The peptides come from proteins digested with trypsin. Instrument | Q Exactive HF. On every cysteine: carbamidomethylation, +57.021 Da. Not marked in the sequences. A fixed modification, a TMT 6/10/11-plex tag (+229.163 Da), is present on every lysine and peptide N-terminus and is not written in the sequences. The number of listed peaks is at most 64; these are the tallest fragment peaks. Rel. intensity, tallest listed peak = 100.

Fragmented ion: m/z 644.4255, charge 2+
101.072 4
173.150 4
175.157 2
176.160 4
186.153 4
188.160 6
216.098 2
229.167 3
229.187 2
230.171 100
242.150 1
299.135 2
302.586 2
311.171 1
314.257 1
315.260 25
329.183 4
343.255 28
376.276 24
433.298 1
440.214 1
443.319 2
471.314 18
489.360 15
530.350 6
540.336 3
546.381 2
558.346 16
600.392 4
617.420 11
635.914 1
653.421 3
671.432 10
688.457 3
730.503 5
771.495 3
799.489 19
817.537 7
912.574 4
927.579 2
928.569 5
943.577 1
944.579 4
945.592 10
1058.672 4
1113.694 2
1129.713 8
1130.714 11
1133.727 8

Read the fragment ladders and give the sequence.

Precursor: m/z 644.4255; charge: 2+; neutral mass: 1286.836 Da.

The y-ion series, read from the C-terminus, with a start of 19.018 (water plus a proton):
y1 376.276: +357.258 = K(+229.16)
y2 489.360: +113.084 = L/I
y3 617.420: +128.060 = Q
y4 730.503: +113.083 = L/I
y5 817.537: +87.034 = S
y6 945.592: +128.055 = Q
Last y ion to MH+: 342.25 = L/I with the terminal +229.16

b series | from N-terminus | start H+ (1.007):
b1 343.255: +342.248 = L/I with the terminal +229.16
b2 471.314: +128.059 = Q
b3 558.346: +87.032 = S
b4 671.432: +113.086 = L/I
b5 799.489: +128.057 = Q
b6 912.574: +113.085 = L/I
From the final b ion to the whole peptide (MH+ minus water): 357.26 = K(+229.16)

Peptide match IQSLQLK; calc. mass 1286.833 Da. The mass differences alone cannot distinguish L from I.

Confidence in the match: 99%
Explained peaks: Imm-Q 101.072; internal QS 216.098; whole tag 230.171; internal LQ 242.150; internal QSL-H2O 311.171; a1 315.260; internal QSL 329.183; b1 343.255; y1 376.276; a2 443.319; b2 471.314; y2 489.360; a3 530.350; b3-H2O 540.336; b3 558.346; y3-NH3 600.392; y3 617.420; precursor-NH3++ 635.914; b4-H2O 653.421; b4 671.432; y4 730.503; a5 771.495; b5 799.489; y5 817.537; b6 912.574; y6-H2O 927.579; y6-NH3 928.569; y6 945.592